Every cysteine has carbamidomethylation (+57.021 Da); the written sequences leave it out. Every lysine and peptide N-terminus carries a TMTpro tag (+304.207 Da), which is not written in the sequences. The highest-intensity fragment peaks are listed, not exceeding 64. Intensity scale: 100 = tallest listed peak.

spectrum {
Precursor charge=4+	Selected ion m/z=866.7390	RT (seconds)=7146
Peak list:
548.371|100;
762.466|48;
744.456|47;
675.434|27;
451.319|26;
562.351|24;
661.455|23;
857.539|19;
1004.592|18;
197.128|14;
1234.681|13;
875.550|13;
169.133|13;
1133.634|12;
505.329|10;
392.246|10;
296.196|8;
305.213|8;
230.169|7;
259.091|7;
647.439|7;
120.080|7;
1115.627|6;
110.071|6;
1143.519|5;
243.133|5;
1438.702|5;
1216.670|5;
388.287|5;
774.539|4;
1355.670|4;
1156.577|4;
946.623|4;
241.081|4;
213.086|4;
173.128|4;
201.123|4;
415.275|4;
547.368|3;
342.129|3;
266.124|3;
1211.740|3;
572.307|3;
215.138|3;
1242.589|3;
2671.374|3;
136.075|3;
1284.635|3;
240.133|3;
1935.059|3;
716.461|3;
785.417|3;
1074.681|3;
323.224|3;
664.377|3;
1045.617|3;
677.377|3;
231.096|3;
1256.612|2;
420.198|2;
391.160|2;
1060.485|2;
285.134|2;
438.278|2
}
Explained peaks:
| m/z | ion |
|---|---|
| 548.371 | y2 |
| 762.466 | b5 |
| 744.456 | b5-H2O |
| 675.434 | b4 |
| 451.319 | y1 |
| 562.351 | b3 |
| 661.455 | y3 |
| 857.539 | b6-H2O |
| 1004.592 | b7 |
| 197.128 | internal-PV |
| 1234.681 | b9 |
| 875.550 | b6 |
| 169.133 | internal-PV-CO |
| 1133.634 | b8 |
| 505.329 | b2 |
| 392.246 | b1 |
| 296.196 | internal-PVV |
| 305.213 | intact tag |
| 259.091 | internal-EE |
| 647.439 | a4 |
| 120.080 | imm F |
| 1115.627 | y17^2 |
| 110.071 | imm H |
| 243.133 | internal-LE |
| 1216.670 | b9-H2O |
| 774.539 | y4 |
| 946.623 | y6 |
| 241.081 | internal-EE-H2O |
| 213.086 | internal-ET-H2O |
| 173.128 | internal-LS-CO |
| 201.123 | internal-LS |
| 266.124 | internal-HQ |
| 1211.740 | y8 |
| 572.307 | internal-PVVFE |
| 215.138 | internal-TI |
| 1935.059 | y14 |
| 1074.681 | y7 |
| 231.096 | internal-ET |
| 391.160 | internal-FEN |
| 285.134 | internal-FH |
ID: SLGLSLEETPVVFENVSFHQATILPK [99%]
Modified residues: only the fixed ones
Calculated monoisotopic mass: 3462.9260 Da
Precursor mass error: +0.3 ppm
Cleavages seen: 17 of 25
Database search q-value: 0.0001
Organism: Mus musculus
Neutral mass: 3462.927 Da

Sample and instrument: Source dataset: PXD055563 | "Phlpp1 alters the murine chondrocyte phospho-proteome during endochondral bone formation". Sampled organism(s): Mus musculus. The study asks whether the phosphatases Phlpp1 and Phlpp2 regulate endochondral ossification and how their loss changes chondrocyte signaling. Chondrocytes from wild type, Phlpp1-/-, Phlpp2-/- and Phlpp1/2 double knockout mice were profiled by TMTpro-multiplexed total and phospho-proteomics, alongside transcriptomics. Experimental condition: material: chondrocytes; extract: total protein (unenriched); fraction: 11. The peptides result from digestion with trypsin. What were the spectra measured on? Orbitrap Fusion Lumos.